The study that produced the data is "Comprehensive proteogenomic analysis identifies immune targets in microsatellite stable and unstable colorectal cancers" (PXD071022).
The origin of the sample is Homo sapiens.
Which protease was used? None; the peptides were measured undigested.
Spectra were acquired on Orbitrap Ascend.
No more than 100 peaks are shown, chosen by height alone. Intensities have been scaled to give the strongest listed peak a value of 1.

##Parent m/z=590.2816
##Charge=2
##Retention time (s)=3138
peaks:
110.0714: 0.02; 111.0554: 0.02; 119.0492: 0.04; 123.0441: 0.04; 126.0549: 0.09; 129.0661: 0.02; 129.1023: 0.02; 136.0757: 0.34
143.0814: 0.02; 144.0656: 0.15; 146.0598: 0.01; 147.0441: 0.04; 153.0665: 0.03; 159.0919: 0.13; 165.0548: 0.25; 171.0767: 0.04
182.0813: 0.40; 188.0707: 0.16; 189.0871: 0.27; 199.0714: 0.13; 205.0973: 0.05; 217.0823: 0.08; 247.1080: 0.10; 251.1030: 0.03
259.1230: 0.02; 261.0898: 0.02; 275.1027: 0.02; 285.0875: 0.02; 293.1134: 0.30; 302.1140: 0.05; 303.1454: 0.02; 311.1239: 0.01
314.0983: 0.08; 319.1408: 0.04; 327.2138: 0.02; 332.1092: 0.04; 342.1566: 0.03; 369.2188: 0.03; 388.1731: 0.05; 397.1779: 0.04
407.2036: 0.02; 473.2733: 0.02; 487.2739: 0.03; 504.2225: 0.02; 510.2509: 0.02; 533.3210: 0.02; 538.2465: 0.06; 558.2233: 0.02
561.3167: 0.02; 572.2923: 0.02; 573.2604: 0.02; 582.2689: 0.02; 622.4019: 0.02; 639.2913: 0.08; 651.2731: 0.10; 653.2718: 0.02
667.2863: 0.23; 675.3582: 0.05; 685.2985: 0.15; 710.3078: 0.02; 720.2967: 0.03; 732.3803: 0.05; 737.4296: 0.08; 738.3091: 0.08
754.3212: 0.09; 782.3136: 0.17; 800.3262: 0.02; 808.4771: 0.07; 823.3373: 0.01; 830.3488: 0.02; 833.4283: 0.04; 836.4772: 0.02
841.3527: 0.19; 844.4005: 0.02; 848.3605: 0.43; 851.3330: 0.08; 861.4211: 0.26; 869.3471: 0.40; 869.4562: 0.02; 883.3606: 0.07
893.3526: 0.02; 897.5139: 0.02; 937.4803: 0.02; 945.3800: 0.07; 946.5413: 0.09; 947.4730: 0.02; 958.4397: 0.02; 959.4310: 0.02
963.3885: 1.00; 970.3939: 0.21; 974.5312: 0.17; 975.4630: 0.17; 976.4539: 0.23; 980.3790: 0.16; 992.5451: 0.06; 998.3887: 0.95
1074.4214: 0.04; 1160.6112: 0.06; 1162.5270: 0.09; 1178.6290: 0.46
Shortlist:
* AVRAYNGENW | 90%
Modified residues: none
Calculated mass: 1178.5469 Da
Error: +1.5 ppm
Bond coverage: 7 of 9
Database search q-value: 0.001
Neutral mass: 1178.549 Da
Order not fixed by the main ion series: A1-R3
Peaks accounted for: 136.08 is imm Y, 861.42 is b8, 782.31 is y6, 975.46 is b9, 159.09 is imm W, 675.36 is b6, 302.11 is y2-NH3, 732.38 is b7, 205.10 is y1, 319.14 is y2, 833.43 is a8, 958.44 is b9-NH3, 947.47 is a9, 327.21 is b3, 844.40 is b8-NH3, 561.32 is b5, 533.32 is a5
Apparently also in the isolation window: DTDYRSMEY (2+), giving 182.08 is y1, 217.08 is b2, 311.12 is y2, 332.11 is b3, 651.27 is b5, 685.30 is y5, 738.31 is b6, 848.36 is y6, 869.35 is b7, 963.39 is y7, 998.39 is b8